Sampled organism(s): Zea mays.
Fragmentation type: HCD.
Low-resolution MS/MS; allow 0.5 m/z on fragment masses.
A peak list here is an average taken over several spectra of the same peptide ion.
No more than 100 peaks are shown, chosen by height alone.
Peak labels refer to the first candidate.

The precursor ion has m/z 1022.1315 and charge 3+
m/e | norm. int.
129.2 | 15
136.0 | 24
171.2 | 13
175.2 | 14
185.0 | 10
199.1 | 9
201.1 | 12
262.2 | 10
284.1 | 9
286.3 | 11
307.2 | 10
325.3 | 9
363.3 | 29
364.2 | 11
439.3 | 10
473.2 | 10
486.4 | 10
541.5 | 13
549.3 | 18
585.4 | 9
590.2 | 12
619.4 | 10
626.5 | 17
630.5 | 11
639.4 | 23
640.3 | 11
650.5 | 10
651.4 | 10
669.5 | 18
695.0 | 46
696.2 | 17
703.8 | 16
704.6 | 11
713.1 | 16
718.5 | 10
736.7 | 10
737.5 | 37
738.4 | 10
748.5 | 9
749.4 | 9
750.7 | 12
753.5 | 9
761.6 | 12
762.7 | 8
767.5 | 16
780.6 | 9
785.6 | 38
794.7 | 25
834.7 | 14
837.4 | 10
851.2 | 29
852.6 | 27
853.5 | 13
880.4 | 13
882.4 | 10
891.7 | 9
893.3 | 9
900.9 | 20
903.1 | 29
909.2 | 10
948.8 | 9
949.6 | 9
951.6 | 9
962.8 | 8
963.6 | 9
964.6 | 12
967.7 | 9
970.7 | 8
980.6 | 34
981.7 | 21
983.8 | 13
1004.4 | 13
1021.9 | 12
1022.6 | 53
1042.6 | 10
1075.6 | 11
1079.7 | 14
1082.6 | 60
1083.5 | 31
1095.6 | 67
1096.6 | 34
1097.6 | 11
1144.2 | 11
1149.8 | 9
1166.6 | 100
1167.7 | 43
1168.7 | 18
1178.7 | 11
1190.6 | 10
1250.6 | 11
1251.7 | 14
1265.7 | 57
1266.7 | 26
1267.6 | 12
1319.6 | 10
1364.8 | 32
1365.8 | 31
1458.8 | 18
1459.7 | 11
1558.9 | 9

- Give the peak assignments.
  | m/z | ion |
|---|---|
| 175.2 | y1 |
| 262.2 | y2 |
| 363.3 | y3 |
| 549.3 | y5 |
| 639.4 | b6 |
| 640.3 | b6 isotope |
| 650.5 | y6 |
| 669.5 | b13++ |
| 713.1 | b14++ |
| 737.5 | y7 |
| 738.4 | y7 isotope |
| 785.6 | b15-H2O++ |
| 794.7 | b15++ |
| 851.2 | b16++ |
| 852.6 | y8 |
| 853.5 | y8 isotope |
| 891.7 | b17-H2O++ |
| 963.6 | y9-NH3 |
| 980.6 | y9 |
| 981.7 | y9 isotope |
| 1082.6 | b10 |
| 1083.5 | b10 isotope |
| 1095.6 | y10 |
| 1096.6 | y10 isotope |
| 1166.6 | y11 |
| 1167.7 | y11 isotope |
| 1250.6 | b12 |
| 1265.7 | y12 |
| 1266.7 | y12 isotope |
| 1319.6 | b13-H2O |
| 1364.8 | y13 |
| 1365.8 | y13 isotope |

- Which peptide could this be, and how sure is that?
  #1 SLADHDPC(cam)ADPASSYIVVADQDSTSVTSR - near certain, 99%